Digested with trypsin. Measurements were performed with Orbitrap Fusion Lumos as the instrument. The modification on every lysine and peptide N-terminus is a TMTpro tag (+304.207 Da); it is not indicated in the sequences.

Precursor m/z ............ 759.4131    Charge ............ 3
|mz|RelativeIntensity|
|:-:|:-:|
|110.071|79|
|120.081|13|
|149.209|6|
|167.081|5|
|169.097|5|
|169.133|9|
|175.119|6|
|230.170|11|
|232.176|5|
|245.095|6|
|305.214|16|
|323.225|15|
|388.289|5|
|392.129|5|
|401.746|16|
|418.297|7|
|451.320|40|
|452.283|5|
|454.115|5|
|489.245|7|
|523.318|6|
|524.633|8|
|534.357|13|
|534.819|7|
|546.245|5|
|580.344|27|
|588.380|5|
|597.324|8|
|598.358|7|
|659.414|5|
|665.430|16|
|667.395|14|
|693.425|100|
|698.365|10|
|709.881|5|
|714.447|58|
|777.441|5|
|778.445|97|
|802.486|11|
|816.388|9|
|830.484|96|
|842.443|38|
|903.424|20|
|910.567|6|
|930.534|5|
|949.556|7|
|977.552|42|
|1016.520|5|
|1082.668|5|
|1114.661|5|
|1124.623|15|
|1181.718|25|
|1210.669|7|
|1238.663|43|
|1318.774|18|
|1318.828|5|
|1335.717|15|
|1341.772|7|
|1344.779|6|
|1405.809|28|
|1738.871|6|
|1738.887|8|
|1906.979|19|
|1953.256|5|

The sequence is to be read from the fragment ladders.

A precursor at m/z 759.4131 with charge 3+ means a neutral mass of 2275.217 Da.

y ladder, starting at 19.018 for water plus a proton, read from the C-terminus:
y1 451.320: +432.302 = K(+304.21)
y2 598.358: +147.038 = M(+15.99)
y4 842.443: +244.085 = a gap that may be D + E, or M(+15.99) + P (this step gives no order)
The last y ion falls 1433.78 short of MH+, which corresponds to an unread stretch

b ladder from the N-terminus, baseline proton = 1.007:
b1 452.283: +451.276 = F with the terminal +304.21
b2 523.318: +71.035 = A
b3 580.344: +57.026 = G
b4 693.425: +113.081 = L/I
b5 830.484: +137.059 = H
b6 977.552: +147.068 = F
b7 1124.623: +147.071 = F
b8 1238.663: +114.040 = N
b9 1335.717: +97.054 = P

Given the precursor mass, the b ion at 1335.717 and the y ion at 842.443 break bonds that are 99.07 apart: V

Sequence with mass gaps: FAGLHFFNPV{244.085}M[Oxidation]K. L is written for L/I.

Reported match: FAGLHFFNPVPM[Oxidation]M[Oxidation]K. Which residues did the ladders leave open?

244.085: PM[Oxidation], 244.088 by calculation
Peptide mass: 2275.214 Da (calculated).

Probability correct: 99%
Fragment annotation: 110.07 is imm. H | 120.08 is imm. F | 245.10 is int. PM[Oxidation] | 305.21 is intact tag | 392.13 is int. PM[Oxidation]M[Oxidation] | 451.32 is y1 | 452.28 is b1 | 523.32 is b2 | 534.36 is y2-CH4SO | 546.25 is int. HFFN | 580.34 is b3 | 598.36 is y2 | 665.43 is a4 | 693.43 is b4 | 778.45 is y4-CH4SO | 802.49 is a5 | 830.48 is b5 | 842.44 is y4 | 949.56 is a6 | 977.55 is b6 | 1124.62 is b7 | 1210.67 is a8 | 1238.66 is b8 | 1335.72 is b9